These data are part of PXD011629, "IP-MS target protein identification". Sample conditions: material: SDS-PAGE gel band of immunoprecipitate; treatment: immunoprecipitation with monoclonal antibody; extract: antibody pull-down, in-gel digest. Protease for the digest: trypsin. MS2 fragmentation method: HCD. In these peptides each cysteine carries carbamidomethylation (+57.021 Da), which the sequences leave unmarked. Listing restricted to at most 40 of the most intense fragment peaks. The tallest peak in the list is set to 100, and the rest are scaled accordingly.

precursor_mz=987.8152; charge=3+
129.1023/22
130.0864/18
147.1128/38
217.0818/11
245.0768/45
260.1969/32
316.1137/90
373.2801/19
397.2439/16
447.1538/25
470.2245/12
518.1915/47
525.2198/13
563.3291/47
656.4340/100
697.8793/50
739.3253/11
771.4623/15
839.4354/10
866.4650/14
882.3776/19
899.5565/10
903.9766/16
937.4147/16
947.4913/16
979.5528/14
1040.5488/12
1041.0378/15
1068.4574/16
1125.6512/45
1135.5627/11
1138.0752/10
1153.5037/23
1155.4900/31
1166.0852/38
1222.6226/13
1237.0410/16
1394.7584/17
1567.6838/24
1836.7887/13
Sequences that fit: {"DEAMAIGGHWSPSLDGPDPEKDPSVLIK": "almost certain"}
Elemental formula: C130H201N33O44S; Theoretical neutral mass: 2960.4226 Da; Intensity explained: 88%; Backbone bonds with an ion: 16 of 27; Protein match: Cell division cycle and apoptosis regulator protein 1 (CCAR1, Q8IX12); Taxon: Homo sapiens; Measured neutral mass: 2960.424 Da; Residues the ladder does not order: D1-E2, G7-H9, P12-D15, G16-D18, P19-E20, P23-V25
Peaks accounted for: y1 = 147.11, y2 = 260.20, y3 = 373.28, y6 = 656.43, y7 = 771.46, y8 = 899.56, y10 = 1125.65, y10^2 = 563.33, y13 = 1394.76, y13^2 = 697.88, y17^2 = 903.98, y18^2 = 947.49, y22^2 = 1166.09, y23^2 = 1222.62, b2 = 245.08, b3 = 316.11, b4 = 447.15, b5 = 518.19, b9 = 882.38, b10 = 1068.46, b11 = 1155.49, b15 = 1567.68, b18 = 1836.79, b22^2 = 1153.50, y1-H2O = 129.10, y1-NH3 = 130.09, b24-NH3^2 = 1237.04, a2 = 217.08, int(PSVL) = 397.24, int(DPEK) = 470.22